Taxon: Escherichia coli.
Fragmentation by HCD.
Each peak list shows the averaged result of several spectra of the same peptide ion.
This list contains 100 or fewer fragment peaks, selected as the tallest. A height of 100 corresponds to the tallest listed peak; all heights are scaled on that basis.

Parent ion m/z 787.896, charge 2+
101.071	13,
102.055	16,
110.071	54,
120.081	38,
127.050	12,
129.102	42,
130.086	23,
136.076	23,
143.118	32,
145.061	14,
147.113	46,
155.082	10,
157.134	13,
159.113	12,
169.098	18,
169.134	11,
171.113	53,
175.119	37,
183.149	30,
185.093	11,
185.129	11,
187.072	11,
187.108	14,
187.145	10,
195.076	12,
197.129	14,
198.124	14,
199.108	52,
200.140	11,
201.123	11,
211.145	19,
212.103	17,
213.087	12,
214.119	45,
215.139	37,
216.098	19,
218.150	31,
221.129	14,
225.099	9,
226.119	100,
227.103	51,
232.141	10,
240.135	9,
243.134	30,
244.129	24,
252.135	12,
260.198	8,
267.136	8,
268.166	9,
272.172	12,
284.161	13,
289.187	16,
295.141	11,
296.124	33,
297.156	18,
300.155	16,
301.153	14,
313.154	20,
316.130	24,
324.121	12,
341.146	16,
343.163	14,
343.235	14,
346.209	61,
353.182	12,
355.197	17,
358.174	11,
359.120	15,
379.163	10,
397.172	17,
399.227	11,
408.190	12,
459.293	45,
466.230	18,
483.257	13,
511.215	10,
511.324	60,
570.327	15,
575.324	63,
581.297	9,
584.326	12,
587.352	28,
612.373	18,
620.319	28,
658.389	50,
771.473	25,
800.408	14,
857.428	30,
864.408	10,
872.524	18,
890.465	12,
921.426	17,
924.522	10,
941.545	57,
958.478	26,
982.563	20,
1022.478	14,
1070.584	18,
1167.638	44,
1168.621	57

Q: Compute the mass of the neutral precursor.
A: Evaluating 2 × (m/z − 1.00728) gives 1573.777 Da.

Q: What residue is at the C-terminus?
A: Lysine, symbol K.

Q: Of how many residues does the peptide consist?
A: The peptide is 16 residues long.

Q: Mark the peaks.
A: 147.113 -> y1 +K, 218.150 -> y2 +A, 289.187 -> y3 +A, 346.209 -> y4 +G, 459.293 -> y5 +L, 587.352 -> y6 +Q, 658.389 -> y7 +A, 771.473 -> y8 +L, 872.524 -> y9 +T, 145.061 -> b2 +GS, 244.129 -> b3 +V, 358.174 -> b4 +N, 129.102 -> y1-H2O, 130.086 -> y1-NH3, 200.140 -> y2-H2O, 201.123 -> y2-NH3, 570.327 -> y6-NH3, 127.050 -> b2-H2O, 226.119 -> b3-H2O, 341.146 -> b4-NH3, 301.153 -> internal-SVN, 101.071 -> immonium Q, 102.055 -> immonium E

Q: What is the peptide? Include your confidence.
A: {"GSVNPEC(ox)TLAQLGAAK": "99%"}